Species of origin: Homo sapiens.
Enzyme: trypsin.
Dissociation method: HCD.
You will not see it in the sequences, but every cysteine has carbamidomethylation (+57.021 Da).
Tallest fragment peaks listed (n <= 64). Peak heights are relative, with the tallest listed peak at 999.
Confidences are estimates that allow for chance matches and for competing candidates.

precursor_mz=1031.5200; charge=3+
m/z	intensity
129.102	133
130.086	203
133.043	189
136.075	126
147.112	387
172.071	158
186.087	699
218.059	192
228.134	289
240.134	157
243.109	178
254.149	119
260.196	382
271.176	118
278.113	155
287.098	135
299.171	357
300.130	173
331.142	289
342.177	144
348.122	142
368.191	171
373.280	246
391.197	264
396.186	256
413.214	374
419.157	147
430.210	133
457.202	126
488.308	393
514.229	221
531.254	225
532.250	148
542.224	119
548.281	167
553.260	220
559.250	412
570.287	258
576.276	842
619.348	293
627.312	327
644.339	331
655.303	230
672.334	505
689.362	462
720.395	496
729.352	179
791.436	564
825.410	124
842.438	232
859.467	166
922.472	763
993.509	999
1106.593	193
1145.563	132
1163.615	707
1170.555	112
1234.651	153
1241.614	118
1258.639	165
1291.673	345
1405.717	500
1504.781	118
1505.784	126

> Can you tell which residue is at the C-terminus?
Lysine (K).

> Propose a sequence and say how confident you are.
1. ANLNYIGLDGNIGCLVNGAGLAMATMDIIK: confident, 99%

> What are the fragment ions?
y1 147.112; y2 260.196; y3 373.280; y4 488.308; y5 619.348; y6 720.395; y7 791.436; y8 922.472; y9 993.509; y10 1106.593; y11 1163.615; y12 1234.651; y13 1291.673; y14 1405.717; y15 1504.781; b2 186.087; b3 299.171; b4 413.214; b5 576.276; b6 689.362; b8 859.467; b11 1145.563; b12 1258.639; y1-H2O 129.102; y1-NH3 130.086; b4-NH3 396.186; b5-NH3 559.250; b6-NH3 672.334; b7-NH3 729.352; b8-NH3 842.438; b12-NH3 1241.614; a3 271.176; a5 548.281; int(GN) 172.071; int(GC) 218.059; int(NL) 228.134; int(NGA) 243.109; int(NY) 278.113; int(DGN) 287.098; int(NGAG) 300.130; int(IGC) 331.142; int(NLN) 342.177; int(TMD) 348.122; int(LNY) 391.197; int(ATMD) 419.157; int(GCLV) 430.210; imm C(cam) 133.043; imm Y 136.075; y15 iso1 1505.784

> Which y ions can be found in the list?
y1, y2, y3, y4, y5, y6, y7, y8, y9, y10, y11, y12, y13, y14 and y15.